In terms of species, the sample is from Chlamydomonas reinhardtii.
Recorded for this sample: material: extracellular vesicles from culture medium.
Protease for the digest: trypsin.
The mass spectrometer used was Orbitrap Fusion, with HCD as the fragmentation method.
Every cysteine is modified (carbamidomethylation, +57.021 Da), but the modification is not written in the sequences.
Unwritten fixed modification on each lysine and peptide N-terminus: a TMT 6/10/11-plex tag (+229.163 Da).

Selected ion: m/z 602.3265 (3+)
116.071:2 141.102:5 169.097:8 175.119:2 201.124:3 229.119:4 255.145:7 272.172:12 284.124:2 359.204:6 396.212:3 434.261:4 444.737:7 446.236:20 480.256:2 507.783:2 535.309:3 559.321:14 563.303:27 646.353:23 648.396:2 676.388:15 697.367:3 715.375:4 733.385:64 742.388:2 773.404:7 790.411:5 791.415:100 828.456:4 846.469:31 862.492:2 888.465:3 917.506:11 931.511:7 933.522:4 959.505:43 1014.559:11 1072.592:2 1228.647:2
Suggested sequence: GFEIDPALSSLSSPR, firm
Modifications: only the fixed ones | Error: +0.4 ppm | Matched intensity: 94% | Bond coverage: 13 of 14 | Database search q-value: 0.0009 | Organism: Chlamydomonas reinhardtii | Precursor neutral mass: 1803.958 Da
Ions assigned: 175.119 y1, 272.172 y2, 359.204 y3, 446.236 y4, 559.321 y5, 646.353 y6, 733.385 y7, 846.469 y8, 917.506 y9, 1014.559 y10, 507.783 y10²⁺, 434.261 b2, 563.303 b3, 676.388 b4, 791.415 b5, 888.465 b6, 959.505 b7, 1072.592 b8, 255.145 y2-NH3, 715.375 y7-H2O, 828.456 y8-H2O, 773.404 b5-H2O, 1228.647 b10-H2O, 535.309 a3, 648.396 a4, 931.511 a7, 141.102 int(PA-CO), 169.097 int(PA), 201.124 int(LS), 229.119 int(ID), 284.124 int(DPA)